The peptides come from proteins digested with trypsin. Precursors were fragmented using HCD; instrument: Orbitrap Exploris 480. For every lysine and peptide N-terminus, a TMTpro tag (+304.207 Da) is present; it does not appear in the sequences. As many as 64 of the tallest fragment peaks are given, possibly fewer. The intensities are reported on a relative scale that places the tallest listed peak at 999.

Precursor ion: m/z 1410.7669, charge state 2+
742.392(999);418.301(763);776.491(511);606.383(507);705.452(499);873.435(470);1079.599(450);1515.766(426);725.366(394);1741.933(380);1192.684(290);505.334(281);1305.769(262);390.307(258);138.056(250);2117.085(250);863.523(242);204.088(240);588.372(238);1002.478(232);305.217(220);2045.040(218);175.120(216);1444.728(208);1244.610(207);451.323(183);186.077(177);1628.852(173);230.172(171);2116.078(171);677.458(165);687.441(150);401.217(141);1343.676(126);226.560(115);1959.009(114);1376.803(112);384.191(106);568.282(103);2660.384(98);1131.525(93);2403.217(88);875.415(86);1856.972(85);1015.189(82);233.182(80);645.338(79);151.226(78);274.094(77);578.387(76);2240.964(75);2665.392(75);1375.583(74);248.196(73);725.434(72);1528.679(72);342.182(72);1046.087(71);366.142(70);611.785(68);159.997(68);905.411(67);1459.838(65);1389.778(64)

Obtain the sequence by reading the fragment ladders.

Precursor (2+) at m/z 1410.7669: neutral mass 2819.519 Da.

y series read C-terminus first; origin at water plus a proton (19.018):
y1 175.120: +156.102 = R
y3 401.217: +226.097 = a gap that fits E + P (order open)
y5 645.338: +244.121 = a gap that fits F + P, or L/I + M (order open)
y6 742.392: +97.054 = P
y7 873.435: +131.043 = M
y8 1002.478: +129.043 = E
y9 1131.525: +129.047 = E
y10 1244.610: +113.085 = L/I
y11 1343.676: +99.066 = V
y12 1444.728: +101.052 = T
y13 1515.766: +71.038 = A
y14 1628.852: +113.086 = L/I
y15 1741.933: +113.081 = L/I
y16 1856.972: +115.039 = D
y18 2045.040: +188.068 = a gap that fits G + M, or S + T (order open)
y19 2116.078: +71.038 = A
y ion 2403.217: +287.139 = a gap that fits M + R, or T + W (order open)
Mass difference, last y ion to MH+: 417.31 = L/I with the terminal +304.21

We read the b series from the N-terminus, starting from a proton (1.007):
b1 418.301: +417.294 = L/I with the terminal +304.21
b2 505.334: +87.033 = S
b3 606.383: +101.049 = T
b4 705.452: +99.069 = V
b5 776.491: +71.039 = A
b6 863.523: +87.032 = S
b8 1079.599: +216.076 = a gap that fits C + L/I, or D + T, or E + S (order open)
b9 1192.684: +113.085 = L/I
b10 1305.769: +113.085 = L/I
b11 1376.803: +71.034 = A

Across the two ladders, b 863.523 to the complement of y 1856.972: 101.04 = T

The steps fix LSTVASTDLLATVLEEMP[244.121][226.097]R, where a mass stands for residues that they leave open. Any L could be I.

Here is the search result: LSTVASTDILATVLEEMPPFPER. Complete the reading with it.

The gap of 244.121 is PF, calculated 244.121.
The gap of 226.097 is PE, calculated 226.095.
Peptide mass: 2819.495 Da (calculated).

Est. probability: 99%
Annotated peaks: y1 (175.120), whole tag (305.217), int(PPF) (342.182), y3-NH3 (384.191), a1 (390.307), y3 (401.217), b1 (418.301), b2 (505.334), int(PPFPE) (568.282), a3 (578.387), b3-H2O (588.372), b3 (606.383), y5 (645.338), a4 (677.458), b4-H2O (687.441), b4 (705.452), y6-NH3 (725.366), y6 (742.392), b5 (776.491), b6 (863.523), y7 (873.435), y8 (1002.478), b8 (1079.599), y9 (1131.525), b9 (1192.684), y10 (1244.610), b10 (1305.769), y11 (1343.676), b11 (1376.803), y12 (1444.728), b12-H2O (1459.838), y13 (1515.766), y14 (1628.852), y15 (1741.933), y16 (1856.972), y18 (2045.040), y19 (2116.078), y19 iso1 (2117.085), y22 (2403.217)